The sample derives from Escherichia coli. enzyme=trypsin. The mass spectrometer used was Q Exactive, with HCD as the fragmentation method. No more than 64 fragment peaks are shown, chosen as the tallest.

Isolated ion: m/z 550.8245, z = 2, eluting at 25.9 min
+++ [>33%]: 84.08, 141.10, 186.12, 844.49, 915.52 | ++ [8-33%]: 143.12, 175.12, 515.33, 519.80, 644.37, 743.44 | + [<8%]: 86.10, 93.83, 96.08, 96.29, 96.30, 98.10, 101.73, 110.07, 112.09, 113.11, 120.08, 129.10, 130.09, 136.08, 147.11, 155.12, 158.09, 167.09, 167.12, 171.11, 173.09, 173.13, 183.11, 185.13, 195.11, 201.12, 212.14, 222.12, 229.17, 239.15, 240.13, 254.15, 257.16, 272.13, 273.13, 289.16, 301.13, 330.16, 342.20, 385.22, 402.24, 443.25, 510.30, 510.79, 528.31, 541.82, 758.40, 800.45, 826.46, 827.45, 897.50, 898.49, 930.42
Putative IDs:
1. [Carbamidomethyl]-KATVELLNR: 65%
2. K[Carbamidomethyl]ATVELLNR: 25%
Localization is not certain.
Protein: DNA protection during starvation protein (dps, P0ABT3)
Residues: 27-35
Protein's organism: Escherichia coli
Annotation for the first candidate: 84.08 (imm K-17) | 86.10 (imm L/I) | 112.09 (imm R-17) | 158.09 (y1-17) | 173.09 (int. AT) | 173.13 (int. TV-28) | 175.12 (y1) | 183.11 (int. TV-18) | 186.12 (b1) | 201.12 (int. TV) | 229.17 (a2) | 239.15 (b2-18) | 240.13 (b2-17) | 257.16 (b2) | 272.13 (y2-17) | 289.16 (y2) | 330.16 (int. TVE) | 342.20 (int. VEL) | 385.22 (y3-17) | 402.24 (y3) | 443.25 (int. TVEL) | 515.33 (y4) | 541.82 (parent-18^2) | 644.37 (y5) | 743.44 (y6) | 827.45 (y7-17) | 844.49 (y7) | 898.49 (y8-17) | 915.52 (y8)